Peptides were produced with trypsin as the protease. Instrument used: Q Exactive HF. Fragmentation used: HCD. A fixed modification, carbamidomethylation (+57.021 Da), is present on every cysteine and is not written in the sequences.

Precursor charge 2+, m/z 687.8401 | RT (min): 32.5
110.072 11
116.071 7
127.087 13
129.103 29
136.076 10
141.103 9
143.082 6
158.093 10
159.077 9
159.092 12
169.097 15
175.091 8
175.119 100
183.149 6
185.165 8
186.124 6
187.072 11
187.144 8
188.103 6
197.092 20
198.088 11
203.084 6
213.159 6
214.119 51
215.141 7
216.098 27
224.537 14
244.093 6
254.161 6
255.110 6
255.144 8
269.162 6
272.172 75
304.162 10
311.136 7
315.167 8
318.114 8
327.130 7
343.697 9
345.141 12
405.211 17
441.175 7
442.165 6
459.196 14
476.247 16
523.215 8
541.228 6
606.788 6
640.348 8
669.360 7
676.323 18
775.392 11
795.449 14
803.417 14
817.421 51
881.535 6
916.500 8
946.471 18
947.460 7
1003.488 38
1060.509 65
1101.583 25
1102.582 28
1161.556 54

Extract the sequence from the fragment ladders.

The precursor appears at m/z 687.8401 with charge 2+; its neutral mass is 1373.666 Da.

Reading from the C-terminal end, the y series starts at water plus a proton (19.018):
y1 175.119: +156.101 = R
y2 304.162: +129.043 = E
y3 405.211: +101.049 = T
y4 476.247: +71.036 = A
y? 817.421: +341.174 = a gap, left open
y? 946.471: +129.050 = E
y? 1003.488: +57.017 = G
y? 1060.509: +57.021 = G
y? 1161.556: +101.047 = T
Between the last y ion and the whole peptide (MH+): 213.12 = a mass that would fit G + R, or N + V

Take a proton (1.007) as the start and read the b series from the N-terminus:
b2 214.119: +213.112 = a mass that would fit G + R, or N + V
b3 315.167: +101.048 = T

What the steps support is [gap 213.112]TGGE[gap 341.174]ATER; they leave the rest open.

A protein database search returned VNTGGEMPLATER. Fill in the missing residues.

213.112 Da is VN, whose residues add up to 213.111.
341.174 Da is MPL, whose residues add up to 341.177.
Peptide mass: 1373.661 Da (calculated).

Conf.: confident
Assignments:
175.119: y1+
304.162: y2+
405.211: y3+
476.247: y4+
343.697: y6++
817.421: y7+
946.471: y8+
1003.488: y9+
1060.509: y10+
1161.556: y11+
214.119: b2+
315.167: b3+
158.093: y1-NH3+
669.360: y6-NH3+
197.092: b2-NH3+
541.228: b6-NH3+
186.124: a2+
159.077: int(TG)
187.072: int(GE)
188.103: int(NT-CO)
198.088: int(NT-H2O)
216.098: int(NT)
244.093: int(GGE)
318.114: int(GEM)
345.141: int(TGGE)